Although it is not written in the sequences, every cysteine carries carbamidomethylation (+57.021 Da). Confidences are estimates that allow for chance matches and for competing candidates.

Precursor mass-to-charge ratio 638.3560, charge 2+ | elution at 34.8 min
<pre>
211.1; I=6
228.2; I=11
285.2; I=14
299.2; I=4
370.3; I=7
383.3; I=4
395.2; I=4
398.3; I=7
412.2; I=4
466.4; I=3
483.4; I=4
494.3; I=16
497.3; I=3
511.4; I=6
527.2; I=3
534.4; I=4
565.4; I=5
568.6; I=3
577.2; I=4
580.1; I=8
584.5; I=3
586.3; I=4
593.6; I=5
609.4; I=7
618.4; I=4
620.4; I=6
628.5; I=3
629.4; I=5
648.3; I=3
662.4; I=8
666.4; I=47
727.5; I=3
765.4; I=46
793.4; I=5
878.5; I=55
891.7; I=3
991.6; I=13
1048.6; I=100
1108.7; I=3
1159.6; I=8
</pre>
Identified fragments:
609.4	y5
666.4	y6
765.4	y7
383.3	y7++
878.5	y8
991.6	y9
1048.6	y10
228.2	b2
285.2	b3
398.3	b4
511.4	b5
648.3	y6-H2O
1159.6	y11-NH3
580.1	y11-H2O++
211.1	b2-NH3
370.3	a4
483.4	a5
494.3	y4 or b5-NH3
629.4	p-H2O++
Potential peptides: {"VQGLLVGDFATR": 0.99}
Modified residues: none
Theoretical neutral mass: 1274.6983 Da
Bonds covered: 6 of 11
Observed mass: 1274.697 Da

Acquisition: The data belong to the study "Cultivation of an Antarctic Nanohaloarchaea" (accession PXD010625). Conditions of this sample: run type: fraction series; organism: Candidatus Nanohaloarchaeum antarcticus with Halorubrum lacusprofundi (enrichment co-culture); material: cells (whole cell protein extract); extract: SDS-PAGE gel slice, in-gel trypsin digest; fraction: gel slice 95-175 kDa. Cleaved with trypsin. Instrument: Orbitrap Fusion Lumos. Fragment masses are of low resolution, good to about 0.5 m/z.